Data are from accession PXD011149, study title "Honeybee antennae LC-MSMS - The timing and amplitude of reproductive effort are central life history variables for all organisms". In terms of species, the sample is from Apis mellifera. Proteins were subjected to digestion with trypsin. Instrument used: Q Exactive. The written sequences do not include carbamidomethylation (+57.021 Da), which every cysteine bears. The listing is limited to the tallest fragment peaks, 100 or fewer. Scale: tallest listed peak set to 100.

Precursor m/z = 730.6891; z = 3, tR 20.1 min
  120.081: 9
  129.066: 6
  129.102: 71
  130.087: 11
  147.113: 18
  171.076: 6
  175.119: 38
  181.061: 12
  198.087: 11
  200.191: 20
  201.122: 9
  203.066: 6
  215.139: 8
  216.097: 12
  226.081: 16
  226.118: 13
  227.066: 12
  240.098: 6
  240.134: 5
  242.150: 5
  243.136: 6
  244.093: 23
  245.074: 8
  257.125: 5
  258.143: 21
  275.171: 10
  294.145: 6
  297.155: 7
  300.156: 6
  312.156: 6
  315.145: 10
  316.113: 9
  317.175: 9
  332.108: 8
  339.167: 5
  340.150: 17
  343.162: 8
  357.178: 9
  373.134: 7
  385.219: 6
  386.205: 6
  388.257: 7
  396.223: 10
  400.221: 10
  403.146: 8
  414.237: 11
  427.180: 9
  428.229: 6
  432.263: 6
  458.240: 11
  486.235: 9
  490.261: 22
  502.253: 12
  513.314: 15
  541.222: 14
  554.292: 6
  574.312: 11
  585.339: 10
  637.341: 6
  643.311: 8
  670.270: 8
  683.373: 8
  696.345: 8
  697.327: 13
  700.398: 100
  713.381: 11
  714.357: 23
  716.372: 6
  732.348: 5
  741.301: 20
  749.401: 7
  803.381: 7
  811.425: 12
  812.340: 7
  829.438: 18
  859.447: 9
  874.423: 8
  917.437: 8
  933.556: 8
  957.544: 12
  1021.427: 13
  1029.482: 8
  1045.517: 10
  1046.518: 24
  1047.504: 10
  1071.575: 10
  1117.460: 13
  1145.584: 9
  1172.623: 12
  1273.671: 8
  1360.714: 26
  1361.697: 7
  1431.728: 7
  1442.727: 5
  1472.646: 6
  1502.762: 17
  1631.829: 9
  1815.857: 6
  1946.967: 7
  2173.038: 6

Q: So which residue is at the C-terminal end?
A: K = lysine.

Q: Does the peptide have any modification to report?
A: No modification to report.

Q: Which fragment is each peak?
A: y1-18 at 129.102 | y1-17 at 130.087 | y1 at 147.113 | internal LS at 201.122 | internal SD at 203.066 | a2 at 216.097 | b2-18 at 226.081 | b2-17 at 227.066 | b2 at 244.093 | internal DE at 245.074 | internal QQ at 257.125 | y2-17 at 258.143 | y2 at 275.171 | internal DEA at 316.113 | internal SDE at 332.108 | b3-18 at 339.167 | b3-17 at 340.150 | b3 at 357.178 | y3-18 at 385.219 | y3-17 at 386.205 | internal SDEA at 403.146 | b4-17 at 427.180 | y4 at 490.261 | b5-18 at 541.222 | internal PLSQQ at 554.292 | y5-18 at 585.339 | y11^2+ at 637.341 | b6-18 at 670.270 | y6-17 at 683.373 | y6 at 700.398 | y13^2+ at 716.372 | b7-18 at 741.301 | y7-18 at 811.425 | b8-18 at 812.340 | y7 at 829.438 | y17^2+ at 917.437 | y8 at 957.544 | y9 at 1071.575 | y10 at 1172.623 | y11 at 1273.671 | y12 at 1360.714 | y13 at 1431.728 | b14-18 at 1472.646 | y14 at 1502.762 | y15 at 1631.829 | y17-18 at 1815.857 | y18 at 1946.967

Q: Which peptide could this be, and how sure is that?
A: QDLSDEAASTTNKEPLSQQK - 99%

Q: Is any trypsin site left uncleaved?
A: 1, C-terminal to K13.

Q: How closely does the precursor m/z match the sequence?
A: Calculation gives m/z 730.6889, hence an error of +0.3 ppm.

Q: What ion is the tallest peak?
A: At m/z 700.398 the ion is y6, which denotes the last 6 residues (PLSQQK), charge 1+.